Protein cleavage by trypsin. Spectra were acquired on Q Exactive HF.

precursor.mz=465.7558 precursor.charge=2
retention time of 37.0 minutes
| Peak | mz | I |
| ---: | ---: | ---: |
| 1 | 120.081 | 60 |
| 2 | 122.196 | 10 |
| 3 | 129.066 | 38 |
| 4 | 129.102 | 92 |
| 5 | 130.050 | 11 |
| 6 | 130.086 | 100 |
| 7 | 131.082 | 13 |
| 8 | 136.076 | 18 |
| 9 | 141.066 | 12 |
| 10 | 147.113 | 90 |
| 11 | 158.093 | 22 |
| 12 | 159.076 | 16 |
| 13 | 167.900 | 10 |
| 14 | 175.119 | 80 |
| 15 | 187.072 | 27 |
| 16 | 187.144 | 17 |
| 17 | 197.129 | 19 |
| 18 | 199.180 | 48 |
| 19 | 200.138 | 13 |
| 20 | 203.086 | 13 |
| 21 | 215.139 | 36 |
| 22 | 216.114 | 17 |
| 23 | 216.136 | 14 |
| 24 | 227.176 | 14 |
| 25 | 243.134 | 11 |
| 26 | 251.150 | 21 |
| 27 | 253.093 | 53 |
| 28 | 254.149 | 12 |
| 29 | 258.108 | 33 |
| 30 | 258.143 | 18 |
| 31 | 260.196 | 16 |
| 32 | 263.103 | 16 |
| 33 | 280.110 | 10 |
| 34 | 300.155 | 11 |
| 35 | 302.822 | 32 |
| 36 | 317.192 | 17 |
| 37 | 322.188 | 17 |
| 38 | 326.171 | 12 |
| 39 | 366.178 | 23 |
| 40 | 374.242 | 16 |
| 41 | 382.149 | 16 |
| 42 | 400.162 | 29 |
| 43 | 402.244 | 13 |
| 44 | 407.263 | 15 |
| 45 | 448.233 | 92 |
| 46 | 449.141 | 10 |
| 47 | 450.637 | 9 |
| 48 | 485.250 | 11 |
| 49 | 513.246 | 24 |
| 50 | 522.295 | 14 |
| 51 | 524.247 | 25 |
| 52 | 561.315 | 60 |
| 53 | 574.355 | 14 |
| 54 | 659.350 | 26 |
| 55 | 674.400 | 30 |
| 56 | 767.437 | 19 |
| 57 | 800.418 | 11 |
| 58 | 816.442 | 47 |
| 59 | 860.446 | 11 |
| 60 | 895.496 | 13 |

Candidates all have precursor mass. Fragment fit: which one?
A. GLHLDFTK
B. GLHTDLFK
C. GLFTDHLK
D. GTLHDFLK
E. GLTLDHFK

D
Per candidate, the matched b and y ions number 1 for A, 4 for B, 2 for C, 7 for D and 2 for E.

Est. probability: 99%
Interpreted peaks:
130.086  y1-NH3
129.102  y1-H2O
147.113  y1
120.081  imm F
400.162  HDF internal
659.350  y5
524.247  b5
513.246  LHDF internal
366.178  LHD internal
260.196  y2
159.076  b2
407.263  y3
522.295  y4
131.082  a2
254.149  b3-H2O
141.066  b2-H2O